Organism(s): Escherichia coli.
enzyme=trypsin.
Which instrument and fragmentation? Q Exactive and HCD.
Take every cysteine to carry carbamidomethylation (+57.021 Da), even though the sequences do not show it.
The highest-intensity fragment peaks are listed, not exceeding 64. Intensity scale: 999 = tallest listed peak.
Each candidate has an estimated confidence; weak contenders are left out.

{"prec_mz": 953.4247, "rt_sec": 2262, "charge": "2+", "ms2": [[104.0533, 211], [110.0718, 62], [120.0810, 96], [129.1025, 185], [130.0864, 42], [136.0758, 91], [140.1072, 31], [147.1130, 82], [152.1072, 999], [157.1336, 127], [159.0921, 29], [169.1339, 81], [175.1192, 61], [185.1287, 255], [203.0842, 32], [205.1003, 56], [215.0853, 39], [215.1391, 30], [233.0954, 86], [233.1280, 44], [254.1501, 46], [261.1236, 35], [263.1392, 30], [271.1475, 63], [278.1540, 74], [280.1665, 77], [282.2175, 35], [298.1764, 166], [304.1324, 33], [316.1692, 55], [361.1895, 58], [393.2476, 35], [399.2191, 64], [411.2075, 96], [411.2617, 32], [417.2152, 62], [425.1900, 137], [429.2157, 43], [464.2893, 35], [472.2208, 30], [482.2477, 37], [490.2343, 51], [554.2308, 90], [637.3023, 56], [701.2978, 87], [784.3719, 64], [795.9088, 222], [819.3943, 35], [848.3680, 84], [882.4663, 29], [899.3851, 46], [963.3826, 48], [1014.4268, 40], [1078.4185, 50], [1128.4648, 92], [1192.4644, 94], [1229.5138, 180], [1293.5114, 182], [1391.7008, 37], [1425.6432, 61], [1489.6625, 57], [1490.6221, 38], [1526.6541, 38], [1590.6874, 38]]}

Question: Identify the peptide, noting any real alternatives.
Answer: LAMTK[Crotonyl]TNDDFFEM[Oxidation]MK, probability 0.95; else LAMTK[Crotonyl]TNDDFFEMM[Oxidation]K, probability 0.05

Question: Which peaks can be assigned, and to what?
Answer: 104.05 imm(M) | 120.08 imm(F) | 129.10 y1-H2O | 130.09 y1-NH3 | 147.11 y1 | 157.13 a2 | 185.13 b2 | 261.12 y2-NH3 | 278.15 y2 | 304.13 int(AMT) | 316.17 b3 | 361.19 y3-CH4SO | 411.21 int(MTK[Crotonyl]-H2O) | 417.22 b4 | 425.19 y3 | 429.22 int(MTK[Crotonyl]) | 490.23 y4-CH4SO | 554.23 y4 | 637.30 y5-CH4SO | 701.30 y5 | 784.37 y6-CH4SO | 848.37 y6 | 963.38 y7 | 1014.43 y8-CH4SO | 1078.42 y8 | 1128.46 y9-CH4SO | 1192.46 y9 | 1229.51 y10-CH4SO | 1293.51 y10 | 1425.64 y11-CH4SO | 1590.69 y12

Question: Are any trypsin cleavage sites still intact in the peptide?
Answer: None.

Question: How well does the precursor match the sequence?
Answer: The m/z should be 953.4252 in theory, so the error is -0.5 ppm.

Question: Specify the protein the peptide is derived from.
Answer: Transcription termination factor Rho (rho, P0AG32), residues 403 to 417.